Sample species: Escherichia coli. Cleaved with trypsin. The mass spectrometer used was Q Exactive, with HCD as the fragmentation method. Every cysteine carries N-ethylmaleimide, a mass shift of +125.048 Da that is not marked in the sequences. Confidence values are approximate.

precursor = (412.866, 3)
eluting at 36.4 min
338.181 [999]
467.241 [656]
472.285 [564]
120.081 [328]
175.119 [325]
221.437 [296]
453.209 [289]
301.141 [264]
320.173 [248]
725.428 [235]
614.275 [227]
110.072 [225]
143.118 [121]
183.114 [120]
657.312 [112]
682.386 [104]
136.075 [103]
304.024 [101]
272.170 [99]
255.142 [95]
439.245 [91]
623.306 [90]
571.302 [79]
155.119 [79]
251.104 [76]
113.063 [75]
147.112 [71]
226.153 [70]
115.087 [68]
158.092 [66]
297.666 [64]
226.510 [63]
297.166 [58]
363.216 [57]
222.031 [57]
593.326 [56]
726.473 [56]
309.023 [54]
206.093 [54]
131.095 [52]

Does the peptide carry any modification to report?
Yes, it is modified: oxidation on M4.

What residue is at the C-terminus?
That is arginine (R).

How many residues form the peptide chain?
A total of 9 residues.

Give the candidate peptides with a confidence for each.
RYFM[+15.9949]AVDYR - 99%

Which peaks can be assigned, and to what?
y1 = 175.119, y2 = 338.181, y3 = 453.209, b2 = 320.173, b3 = 467.241, b4 = 614.275, y1-NH3 = 158.092, a3 = 439.245, Imm-F = 120.081, Imm-Y = 136.075

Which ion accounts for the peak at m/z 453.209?
The peak at m/z 453.209 is y3: the last 3 residues (DYR), charge 1+.

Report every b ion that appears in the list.
b2, b3 and b4.

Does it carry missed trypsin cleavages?
1 skipped, after R1.

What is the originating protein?
Colicin I receptor (cirA, P17315), residues 654 to 662.